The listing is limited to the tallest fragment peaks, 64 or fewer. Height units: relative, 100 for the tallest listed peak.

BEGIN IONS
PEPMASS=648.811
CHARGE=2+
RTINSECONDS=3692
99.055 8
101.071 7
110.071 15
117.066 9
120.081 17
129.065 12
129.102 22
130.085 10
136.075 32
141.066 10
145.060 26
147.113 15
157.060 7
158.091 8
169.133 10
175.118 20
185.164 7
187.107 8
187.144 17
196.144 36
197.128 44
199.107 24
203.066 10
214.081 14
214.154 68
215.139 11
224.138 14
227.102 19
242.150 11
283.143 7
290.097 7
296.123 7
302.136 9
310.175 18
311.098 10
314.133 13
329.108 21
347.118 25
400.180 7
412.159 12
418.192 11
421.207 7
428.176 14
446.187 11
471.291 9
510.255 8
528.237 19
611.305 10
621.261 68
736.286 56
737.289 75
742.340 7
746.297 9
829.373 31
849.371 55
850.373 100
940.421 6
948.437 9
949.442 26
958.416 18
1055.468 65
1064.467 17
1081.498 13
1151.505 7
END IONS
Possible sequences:
  QLPESMTAEYK | high
Modifications: none
Elemental formula: C56H89N13O20S
Calculated monoisotopic mass: 1295.6068 Da
Share of listed intensity explained: 30%
Bonds covered: 8 of 10
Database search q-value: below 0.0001
From protein: Uncharacterized protein (MEDL_11222, A0A8S3QT49)
Residues: 540-550
Protein's organism: Mytilus edulis
Observed mass: 1295.607 Da
Order not fixed by the main ion series: Q1-L2, A8-E9
Assignments:
ion	m/z
a2	214.15
y9	1055.47
imm Y	136.08
y7	829.37
y1-H2O	129.10
y9++	528.24
y2	310.18
y8	958.42
y1	147.11
b2-H2O	224.14
PES internal	314.13
b2	242.15
y1-NH3	130.09
y5	611.31
TAE internal	302.14
y4	510.26
a1	101.07
PES-H2O internal	296.12
y3-H2O	421.21
y6	742.34

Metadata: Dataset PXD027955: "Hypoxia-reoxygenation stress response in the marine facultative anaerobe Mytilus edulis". Species: Mytilus edulis. The sample: material: digestive gland mitochondria; extract: phosphoprotein enrichment; treatment: normoxic control. The protease here was trypsin. The instrument used was Q Exactive.